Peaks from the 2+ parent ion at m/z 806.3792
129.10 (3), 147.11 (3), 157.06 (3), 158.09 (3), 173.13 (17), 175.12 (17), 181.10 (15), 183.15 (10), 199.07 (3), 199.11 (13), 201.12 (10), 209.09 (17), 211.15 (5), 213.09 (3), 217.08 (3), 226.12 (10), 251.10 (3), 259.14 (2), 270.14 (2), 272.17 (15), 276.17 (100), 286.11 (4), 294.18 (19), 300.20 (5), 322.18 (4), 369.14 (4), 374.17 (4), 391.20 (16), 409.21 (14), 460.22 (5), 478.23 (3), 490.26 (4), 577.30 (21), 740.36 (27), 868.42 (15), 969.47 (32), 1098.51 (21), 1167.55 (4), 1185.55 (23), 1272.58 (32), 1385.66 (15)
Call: EPLSSETQYSVDTR
Reliability: confident
Precursor mass error: +0.9 ppm | Matched intensity: 82% | Bond coverage: 12 of 13 | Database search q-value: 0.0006 | Measured neutral mass: 1610.744 Da
Assigned peaks: 158.09 (y1-17) | 173.13 (LS-28 internal) | 175.12 (y1) | 183.15 (PL-28 internal) | 199.07 (SE-18 internal) | 199.11 (a2) | 201.12 (LS internal) | 209.09 (b2-18) | 211.15 (PL internal) | 217.08 (SE internal) | 251.10 (YS internal) | 259.14 (y2-17) | 276.17 (y2) | 322.18 (b3-18) | 374.17 (y3-17) | 391.20 (y3) | 409.21 (b4-18) | 478.23 (QYSV internal) | 490.26 (y4) | 577.30 (y5) | 740.36 (y6) | 868.42 (y7) | 969.47 (y8) | 1098.51 (y9) | 1185.55 (y10) | 1272.58 (y11) | 1385.66 (y12)

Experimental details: Sample source (organism): Homo sapiens. Experimental condition: strain: HEK293T; material: cells; genotype: Flag-YAP with HA-TAK1 kinase-dead overexpression; extract: anti-Flag immunoprecipitate (YAP). Digestion protease: trypsin. Peptides were fragmented with HCD and the spectra were recorded on LTQ Orbitrap Elite.